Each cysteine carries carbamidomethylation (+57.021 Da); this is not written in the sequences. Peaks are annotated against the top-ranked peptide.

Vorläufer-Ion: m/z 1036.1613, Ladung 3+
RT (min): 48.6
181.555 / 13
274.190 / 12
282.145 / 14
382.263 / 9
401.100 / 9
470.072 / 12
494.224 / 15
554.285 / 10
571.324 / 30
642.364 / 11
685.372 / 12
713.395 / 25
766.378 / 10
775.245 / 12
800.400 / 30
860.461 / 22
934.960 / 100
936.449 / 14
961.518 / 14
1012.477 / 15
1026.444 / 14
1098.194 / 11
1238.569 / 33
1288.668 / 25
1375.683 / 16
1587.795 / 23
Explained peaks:
y2+ +VR 274.19
y5+ +PAE 571.32
y6+ +A 642.36
y7+ +A 713.40
y8+ +F 860.46
y9+ +T 961.52
y12+ +PTE 1288.67
y13+ +S 1375.68
y15+ +PD 1587.80
y18++ +PPS 934.96
b6+ 685.37
b7+ +D 800.40
b9+ +PD 1012.48
b11+ +PE 1238.57
b5-H2O+ 554.29
int PPS 282.15
int PPSPD 494.22
Match: PMTKNLDPDPEPPSPDSPTETFAAPAEVR
Match confidence: 0.90
Error: +0.6 ppm
Matched intensity: 80%
Cleavages seen: 13 of 28
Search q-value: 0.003
Source protein: Spindlin interactor and repressor of chromatin-binding protein (SPINDOC, Q9BUA3)
Species: Homo sapiens
Stretches of unproven order: P1-L6, P8-D9, P10-E11, P12-S14, P15-D16, P18-E20, P25-E27, V28-R29

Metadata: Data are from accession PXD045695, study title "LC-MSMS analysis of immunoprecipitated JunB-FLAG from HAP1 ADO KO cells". The sample under study is from Homo sapiens. Experimental condition: strain: HAP1; material: cells; genotype: ADO knockout, transfected with JUNB-FLAG plasmid; health: chronic myelogenous leukemia derived cell line; treatment: non-targeting control siRNA; dose: 25 nM siRNA; medium: IMDM; extract: JUNB-FLAG immunoprecipitation (Flag-Trap), Arg-C digest. Instrument = Orbitrap Eclipse; fragmentation = HCD.